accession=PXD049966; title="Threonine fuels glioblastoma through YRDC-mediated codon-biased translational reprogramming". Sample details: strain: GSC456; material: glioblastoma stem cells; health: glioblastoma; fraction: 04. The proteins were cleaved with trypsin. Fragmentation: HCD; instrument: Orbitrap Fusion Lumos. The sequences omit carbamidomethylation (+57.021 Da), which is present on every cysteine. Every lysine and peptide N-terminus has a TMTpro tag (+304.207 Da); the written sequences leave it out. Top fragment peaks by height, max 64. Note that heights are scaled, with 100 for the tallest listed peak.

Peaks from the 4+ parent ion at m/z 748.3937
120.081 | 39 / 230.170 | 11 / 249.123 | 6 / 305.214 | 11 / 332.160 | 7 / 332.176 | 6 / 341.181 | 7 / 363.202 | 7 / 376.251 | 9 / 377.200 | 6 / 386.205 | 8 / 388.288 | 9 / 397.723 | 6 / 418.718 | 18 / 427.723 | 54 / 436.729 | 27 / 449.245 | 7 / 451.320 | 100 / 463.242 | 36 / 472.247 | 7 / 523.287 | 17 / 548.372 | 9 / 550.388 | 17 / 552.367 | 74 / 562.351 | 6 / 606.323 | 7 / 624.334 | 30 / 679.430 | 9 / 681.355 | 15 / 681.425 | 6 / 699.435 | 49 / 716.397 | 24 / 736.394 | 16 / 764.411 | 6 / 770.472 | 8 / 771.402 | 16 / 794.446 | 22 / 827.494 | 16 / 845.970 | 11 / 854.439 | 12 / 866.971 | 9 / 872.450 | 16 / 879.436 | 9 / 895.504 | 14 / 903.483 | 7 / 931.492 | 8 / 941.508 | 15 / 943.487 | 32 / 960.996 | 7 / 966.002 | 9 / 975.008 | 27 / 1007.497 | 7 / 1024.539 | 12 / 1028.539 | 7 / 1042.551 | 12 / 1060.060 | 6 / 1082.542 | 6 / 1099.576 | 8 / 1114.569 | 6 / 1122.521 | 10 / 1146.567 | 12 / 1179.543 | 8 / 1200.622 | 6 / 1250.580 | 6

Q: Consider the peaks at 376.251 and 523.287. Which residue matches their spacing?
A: The residue matching the gap of 147.036 is methionine (M) with oxidation, residue mass 147.035.

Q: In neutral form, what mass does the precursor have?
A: It comes to 2989.546 Da, via (m/z − 1.00728) × 4.

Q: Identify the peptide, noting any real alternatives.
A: AM[Oxidation]TFTAVSEKDDQDGAFTK 0.99

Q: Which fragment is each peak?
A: 120.081 imm(F), 249.123 TF internal, 305.214 tag ion, 376.251 b1+, 451.320 y1+, 523.287 b2+, 552.367 y2+, 562.351 EK internal, 606.323 b3-H2O+, 624.334 b3+, 681.425 y3-H2O+, 699.435 y3+, 764.411 SEKD internal, 770.472 y4+, 771.402 b4+, 827.494 y5+, 845.970 b10++, 854.439 b5-H2O+, 866.971 y10++, 872.450 b5+, 903.483 b11++, 931.492 y11++, 943.487 b6+, 960.996 b12++, 966.002 y12-H2O++, 975.008 y12++, 1024.539 y13++, 1042.551 b7+, 1060.060 y14++, 1082.542 b14++, 1146.567 b16++

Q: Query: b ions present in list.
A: b1, b2, b3, b4, b5, b6, b7, b10, b11, b12, b14 and b16.

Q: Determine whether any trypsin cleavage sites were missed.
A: Cleavage was missed after K10, for a total of 1.

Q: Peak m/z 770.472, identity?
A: The peak at m/z 770.472 belongs to y4+, i.e. the last 4 residues (AFTK), charge 1+.